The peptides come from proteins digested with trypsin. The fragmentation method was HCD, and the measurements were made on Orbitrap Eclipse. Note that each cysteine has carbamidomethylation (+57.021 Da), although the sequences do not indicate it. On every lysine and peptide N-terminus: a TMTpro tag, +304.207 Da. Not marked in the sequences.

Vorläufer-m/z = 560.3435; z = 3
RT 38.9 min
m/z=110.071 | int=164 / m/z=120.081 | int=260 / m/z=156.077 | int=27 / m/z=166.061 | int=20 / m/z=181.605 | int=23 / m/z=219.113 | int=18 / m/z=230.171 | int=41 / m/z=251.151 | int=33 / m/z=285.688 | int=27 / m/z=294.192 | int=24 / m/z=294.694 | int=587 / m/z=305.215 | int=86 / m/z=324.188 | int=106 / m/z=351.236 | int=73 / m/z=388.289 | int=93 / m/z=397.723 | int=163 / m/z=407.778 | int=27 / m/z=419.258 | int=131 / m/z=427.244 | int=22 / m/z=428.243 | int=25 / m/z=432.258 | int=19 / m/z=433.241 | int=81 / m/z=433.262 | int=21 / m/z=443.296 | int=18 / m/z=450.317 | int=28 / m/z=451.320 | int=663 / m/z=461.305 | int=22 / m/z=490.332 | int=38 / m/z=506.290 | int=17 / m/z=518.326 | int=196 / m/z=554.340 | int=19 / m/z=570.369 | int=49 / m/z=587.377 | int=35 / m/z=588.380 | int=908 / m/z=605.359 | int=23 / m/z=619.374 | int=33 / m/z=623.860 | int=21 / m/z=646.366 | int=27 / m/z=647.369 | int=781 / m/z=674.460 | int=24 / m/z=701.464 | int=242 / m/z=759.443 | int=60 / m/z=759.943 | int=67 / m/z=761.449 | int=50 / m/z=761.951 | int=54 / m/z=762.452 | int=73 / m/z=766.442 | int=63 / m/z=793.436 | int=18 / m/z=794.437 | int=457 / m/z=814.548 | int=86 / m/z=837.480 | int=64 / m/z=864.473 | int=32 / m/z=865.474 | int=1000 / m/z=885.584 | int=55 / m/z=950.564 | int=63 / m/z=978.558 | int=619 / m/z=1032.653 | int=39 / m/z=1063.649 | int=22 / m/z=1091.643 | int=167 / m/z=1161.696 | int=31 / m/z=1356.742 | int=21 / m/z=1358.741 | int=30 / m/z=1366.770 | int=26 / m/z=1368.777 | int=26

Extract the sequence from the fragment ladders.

Taking the precursor at m/z 560.3435 with its charge of 3+, we get a neutral mass of 1678.009 Da.

With water plus a proton (19.018) as the starting point, the y ladder from the C-terminus reads:
y1 451.320: +432.302 = K(+304.21)
y2 588.380: +137.060 = H
y3 701.464: +113.084 = L/I
y4 814.548: +113.084 = L/I
y5 885.584: +71.036 = A
y6 1032.653: +147.069 = F
y7 1161.696: +129.043 = E
From the last y ion to the intact peptide (MH+): 517.32 = a gap that could be G + R, or N + V, after taking off the terminal +304.21

With a proton (1.007) as the starting point, the b ladder from the N-terminus reads:
b1 419.258: +418.251 = N with the terminal +304.21
b2 518.326: +99.068 = V
b3 647.369: +129.043 = E
b4 794.437: +147.068 = F
b5 865.474: +71.037 = A
b6 978.558: +113.084 = L/I
b7 1091.643: +113.085 = L/I
(MH+ - H2O) less the final b ion: 569.36 = a gap that could be H + K(+304.21)

Sequence matched: NVEFALIHK (theoretical mass 1678.006 Da). The ladders do not distinguish L from I.

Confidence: 99%
Peak annotations:
  451.320 y1
  588.380 y2
  294.694 y2++
  701.464 y3
  351.236 y3++
  814.548 y4
  407.778 y4++
  885.584 y5
  443.296 y5++
  1032.653 y6
  1161.696 y7
  419.258 b1
  518.326 b2
  647.369 b3
  794.437 b4
  865.474 b5
  978.558 b6
  1091.643 b7
  570.369 y2-H2O
  490.332 a2
  619.374 a3
  766.442 a4
  837.480 a5
  950.564 a6
  1063.649 a7
  554.340 p-H2O+++
  219.113 int. FA
  251.151 int. IH
  110.071 immonium H
  120.081 immonium F
  305.215 cleaved tag